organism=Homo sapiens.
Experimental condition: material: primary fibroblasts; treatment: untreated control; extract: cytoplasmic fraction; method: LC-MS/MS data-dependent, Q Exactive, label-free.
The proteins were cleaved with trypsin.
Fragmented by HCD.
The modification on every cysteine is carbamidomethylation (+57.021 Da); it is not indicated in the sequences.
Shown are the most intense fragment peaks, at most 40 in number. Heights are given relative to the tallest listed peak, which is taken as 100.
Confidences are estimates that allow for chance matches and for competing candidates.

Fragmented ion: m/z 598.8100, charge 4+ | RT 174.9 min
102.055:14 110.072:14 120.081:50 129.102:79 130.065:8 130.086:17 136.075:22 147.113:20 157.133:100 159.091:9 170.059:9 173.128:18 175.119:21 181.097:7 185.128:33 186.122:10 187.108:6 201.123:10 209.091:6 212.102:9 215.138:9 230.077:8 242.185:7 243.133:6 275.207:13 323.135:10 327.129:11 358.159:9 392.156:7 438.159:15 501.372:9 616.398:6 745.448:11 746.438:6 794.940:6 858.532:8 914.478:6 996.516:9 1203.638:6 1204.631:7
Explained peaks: imm. E = 102.055, y1-H2O = 129.102, y1-NH3 = 130.086, imm. Y = 136.075, y1 = 147.113, a2 = 157.133, b2 = 185.128, y2 = 275.207, internal IED = 358.159, y4 = 501.372, y5 = 616.398, y6 = 745.448, y14^2 = 794.940, y7 = 858.532, y10 = 1203.638
Top candidate: AIEPN(deam)DYTGKVSEEIEDIIKK
ID confidence: fairly confident
Alternative assignments: AIEPNDYTGKVSEEIEDIIKK with an M+1 precursor, doubtful
The 1 Da shift has two readings: isotope or deamidation.
Molecular formula: C105H170N24O39; Monoisotopic mass: 2391.2057 Da; Precursor error: +2.2 ppm; Intensity explained: 56%; Protein: Gamma-glutamylcyclotransferase (GGCT, O75223); Position in protein: 162-182; Taxon: Homo sapiens; Neutral mass: 2391.211 Da; Order taken from the database: A1-I2, E3-Y7, T8-V11, S12-E14